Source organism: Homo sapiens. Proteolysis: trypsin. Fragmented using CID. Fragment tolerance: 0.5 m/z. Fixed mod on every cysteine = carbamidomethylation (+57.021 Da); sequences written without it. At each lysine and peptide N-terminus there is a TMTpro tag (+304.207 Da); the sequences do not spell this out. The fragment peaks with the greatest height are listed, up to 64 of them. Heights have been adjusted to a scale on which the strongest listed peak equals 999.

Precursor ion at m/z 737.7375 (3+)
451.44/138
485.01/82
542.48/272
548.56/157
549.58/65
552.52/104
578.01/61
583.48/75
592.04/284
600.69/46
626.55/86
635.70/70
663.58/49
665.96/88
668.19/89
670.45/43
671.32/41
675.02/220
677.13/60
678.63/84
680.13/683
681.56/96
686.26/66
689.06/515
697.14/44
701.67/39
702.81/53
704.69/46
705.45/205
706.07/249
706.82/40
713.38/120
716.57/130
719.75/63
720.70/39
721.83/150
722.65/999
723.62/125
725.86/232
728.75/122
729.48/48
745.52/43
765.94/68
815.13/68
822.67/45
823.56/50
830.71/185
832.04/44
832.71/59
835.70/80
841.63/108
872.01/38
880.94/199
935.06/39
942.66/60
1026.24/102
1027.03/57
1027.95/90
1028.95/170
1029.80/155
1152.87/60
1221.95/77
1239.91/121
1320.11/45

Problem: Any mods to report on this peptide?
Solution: None.

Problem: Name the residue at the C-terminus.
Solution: K, that is, lysine.

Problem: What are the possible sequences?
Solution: AIHTLQDVSTCETK
P(correct): 99%

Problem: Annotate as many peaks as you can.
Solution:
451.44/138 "y1"
485.01/82 "b6^2"
542.48/272 "b7^2"
548.56/157 "none"
549.58/65 "none"
552.52/104 "y2"
578.01/61 "none"
583.48/75 "none"
592.04/284 "b8^2"
600.69/46 "none"
626.55/86 "b3"
635.70/70 "b9^2"
663.58/49 "y3-H2O"
665.96/88 "none"
668.19/89 "none"
670.45/43 "none"
671.32/41 "none"
675.02/220 "none"
677.13/60 "none"
678.63/84 "none"
680.13/683 "none"
681.56/96 "y3"
686.26/66 "none"
689.06/515 "none"
697.14/44 "none"
701.67/39 "none"
702.81/53 "none"
704.69/46 "none"
705.45/205 "none"
706.07/249 "none"
706.82/40 "none"
713.38/120 "none"
716.57/130 "none"
719.75/63 "none"
720.70/39 "none"
721.83/150 "none"
722.65/999 "none"
723.62/125 "none"
725.86/232 "none"
728.75/122 "none"
729.48/48 "none"
745.52/43 "none"
765.94/68 "b11^2"
815.13/68 "none"
822.67/45 "b5-H2O"
823.56/50 "y4-H2O"
830.71/185 "b12^2"
832.04/44 "none"
832.71/59 "none"
835.70/80 "none"
841.63/108 "y4"
872.01/38 "none"
880.94/199 "b13^2"
935.06/39 "none"
942.66/60 "y5"
1026.24/102 "none"
1027.03/57 "none"
1027.95/90 "none"
1028.95/170 "none"
1029.80/155 "none"
1152.87/60 "none"
1221.95/77 "none"
1239.91/121 "none"
1320.11/45 "none"

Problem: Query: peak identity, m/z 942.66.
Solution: That peak, m/z 942.66, is y5: the last 5 residues (TCETK), charge 1+.

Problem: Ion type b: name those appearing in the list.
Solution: b3, b6, b7, b8, b9, b11, b12 and b13.